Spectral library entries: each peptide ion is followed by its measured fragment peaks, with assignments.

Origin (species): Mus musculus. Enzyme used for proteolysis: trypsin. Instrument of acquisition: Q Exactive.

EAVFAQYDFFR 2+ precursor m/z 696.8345
> 101.072 1030 = imm Q;
> 120.081 10000 = imm F;
> 155.082 1436;
> 158.964 2092;
> 173.092 4790 = a2;
> 175.119 2151 = y1;
> 183.077 2319 = b2-H2O;
> 200.103 818 = internal AQ;
> 201.087 7935 = b2;
> 219.113 495 = internal FA;
> 254.150 932;
> 282.145 807 = b3-H2O;
> 300.156 1017 = b3;
> 442.496 922;
> 469.256 3542 = y3;
> 584.283 968 = y4;
> 747.346 1914 = y5;
> 875.406 1835 = y6;
> 946.445 3223 = y7;
> 1093.513 2551 = y8
Conf.: almost certain, 99%